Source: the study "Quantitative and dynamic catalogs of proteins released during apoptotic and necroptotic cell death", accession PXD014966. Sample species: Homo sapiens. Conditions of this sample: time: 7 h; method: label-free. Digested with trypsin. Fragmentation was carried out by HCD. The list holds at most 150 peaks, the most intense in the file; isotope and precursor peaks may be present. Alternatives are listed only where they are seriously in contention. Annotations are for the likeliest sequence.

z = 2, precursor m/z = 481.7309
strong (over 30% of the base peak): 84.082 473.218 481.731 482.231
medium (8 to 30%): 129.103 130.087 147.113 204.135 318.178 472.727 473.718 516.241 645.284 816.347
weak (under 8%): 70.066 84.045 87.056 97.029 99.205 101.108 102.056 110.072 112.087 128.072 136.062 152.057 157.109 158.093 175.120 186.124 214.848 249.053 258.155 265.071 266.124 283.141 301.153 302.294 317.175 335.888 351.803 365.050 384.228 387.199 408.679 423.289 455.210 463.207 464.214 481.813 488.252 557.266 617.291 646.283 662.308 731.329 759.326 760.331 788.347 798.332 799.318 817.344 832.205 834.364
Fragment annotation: 147.113 = y1 | 204.135 = y2 | 318.178 = y3 | 258.155 = b2 | 387.199 = b3 | 516.241 = b4 | 645.284 = b5 | 759.326 = b6 | 816.347 = b7 | 408.679 = b7^2 | 129.103 = y1-H2O | 130.087 = y1-NH3 | 186.124 = y2-H2O | 301.153 = y3-NH3 | 788.347 = y7-H2O | 798.332 = b7-H2O | 799.318 = b7-NH3 | 617.291 = a5 | 731.329 = a6 | 472.727 = prec-H2O^2 | 473.218 = prec-NH3^2 | 481.731 = prec^2 | 84.045 = E-H2O immonium | 84.082 = K-NH3 immonium | 87.056 = N immonium | 101.108 = K immonium | 102.056 = E immonium | 112.087 = R-NH3 immonium | 473.718 = prec-NH3^2 13C | 482.231 = prec^2 13C | 646.283 = b5 13C | 760.331 = b6 13C | 817.344 = b7 13C
Leading candidate: RTEEENGK [99%]
Modifications: none; Molecular formula: C37H63N13O17; Monoisotopic mass: 961.4465 Da; Precursor mass error: +0.8 ppm; Intensity explained: 81%; Bond coverage: 6 of 7; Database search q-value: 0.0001